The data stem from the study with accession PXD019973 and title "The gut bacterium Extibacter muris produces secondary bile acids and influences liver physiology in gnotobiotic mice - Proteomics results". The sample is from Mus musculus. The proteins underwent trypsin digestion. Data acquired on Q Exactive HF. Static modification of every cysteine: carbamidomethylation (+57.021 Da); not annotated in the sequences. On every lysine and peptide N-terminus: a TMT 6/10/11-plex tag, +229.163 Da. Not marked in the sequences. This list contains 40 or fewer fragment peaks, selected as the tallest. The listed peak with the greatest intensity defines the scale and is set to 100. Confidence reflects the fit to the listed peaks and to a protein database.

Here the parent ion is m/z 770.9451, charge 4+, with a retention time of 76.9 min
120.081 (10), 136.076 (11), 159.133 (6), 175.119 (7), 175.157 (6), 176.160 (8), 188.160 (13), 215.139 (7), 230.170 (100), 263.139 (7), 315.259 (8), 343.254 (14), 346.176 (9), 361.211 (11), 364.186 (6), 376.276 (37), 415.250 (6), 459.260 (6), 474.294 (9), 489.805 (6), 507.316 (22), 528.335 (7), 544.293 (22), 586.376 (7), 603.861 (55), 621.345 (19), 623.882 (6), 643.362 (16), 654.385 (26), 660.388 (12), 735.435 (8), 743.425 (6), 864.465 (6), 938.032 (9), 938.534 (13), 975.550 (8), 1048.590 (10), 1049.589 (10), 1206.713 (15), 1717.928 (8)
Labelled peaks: {"376.28": "y1", "507.32": "y2", "654.39": "y3", "938.03": "y12^2", "343.25": "b1", "621.35": "b3", "489.81": "b4^2", "1206.71": "b6", "603.86": "b6^2", "315.26": "a1", "586.38": "int(DKI)", "120.08": "imm F", "136.08": "imm Y", "230.17": "cleaved tag", "938.53": "y12^2 iso1"}
Assignment: LYDKIDPEKLSVNSHFMK (high, 90%)
Formula: C130[13C]16H234N28[15N]4O37S
Monoisotopic mass: 3079.7552 Da
Error: -1.3 ppm
Intensity explained: 61%
Bond coverage: 7 of 17
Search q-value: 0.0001
Neutral mass: 3079.751 Da
Order taken from the database: Y2-D3, I5-D6, P7-H15